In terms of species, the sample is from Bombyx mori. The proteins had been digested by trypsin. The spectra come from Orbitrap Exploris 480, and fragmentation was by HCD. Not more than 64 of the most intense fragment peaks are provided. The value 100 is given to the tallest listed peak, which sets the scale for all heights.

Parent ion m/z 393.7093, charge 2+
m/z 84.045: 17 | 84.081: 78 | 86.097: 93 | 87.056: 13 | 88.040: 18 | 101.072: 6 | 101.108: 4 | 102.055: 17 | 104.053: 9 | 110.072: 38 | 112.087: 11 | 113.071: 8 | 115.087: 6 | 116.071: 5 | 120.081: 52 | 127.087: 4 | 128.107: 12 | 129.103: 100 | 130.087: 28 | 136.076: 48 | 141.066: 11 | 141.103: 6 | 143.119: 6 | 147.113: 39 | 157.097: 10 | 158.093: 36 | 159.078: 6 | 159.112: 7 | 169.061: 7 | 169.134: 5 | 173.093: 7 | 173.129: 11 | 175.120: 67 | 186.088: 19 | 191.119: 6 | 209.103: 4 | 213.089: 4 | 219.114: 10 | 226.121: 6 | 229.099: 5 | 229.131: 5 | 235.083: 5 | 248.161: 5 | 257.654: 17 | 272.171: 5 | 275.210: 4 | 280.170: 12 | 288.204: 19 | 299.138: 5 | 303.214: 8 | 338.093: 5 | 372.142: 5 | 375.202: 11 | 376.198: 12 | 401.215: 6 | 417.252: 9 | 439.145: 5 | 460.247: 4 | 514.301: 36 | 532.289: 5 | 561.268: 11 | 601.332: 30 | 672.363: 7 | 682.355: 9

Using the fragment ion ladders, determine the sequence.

The 2+ precursor at m/z 393.7093 corresponds to a neutral mass of 785.404 Da.

With water plus a proton (19.018) as the starting point, the y ladder from the C-terminus reads:
y1 175.120: +156.102 = R
y2 288.204: +113.084 = L/I
y3 417.252: +129.048 = E
y4 514.301: +97.049 = P
y5 601.332: +87.031 = S
Whole peptide (MH+) minus the last y ion: 185.08 = a mass that would fit A + N, or G + Q

What the steps support is [185.08 Da]SPELR; they leave the rest open. L is written for L/I.

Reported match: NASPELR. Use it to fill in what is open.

NA accounts for the 185.08 gap (calc. 185.080).
The peptide's calculated mass is 785.403 Da.

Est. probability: 0.99
Peak labels:
imm. E-H2O: 84.045
imm. L/I: 86.097
a1: 87.056
imm. E: 102.055
imm. R-NH3: 112.087
a2: 158.093
b2-NH3: 169.061
y1: 175.120
b2: 186.088
y4(2+): 257.654
y2: 288.204
y3: 417.252
y4: 514.301
y5: 601.332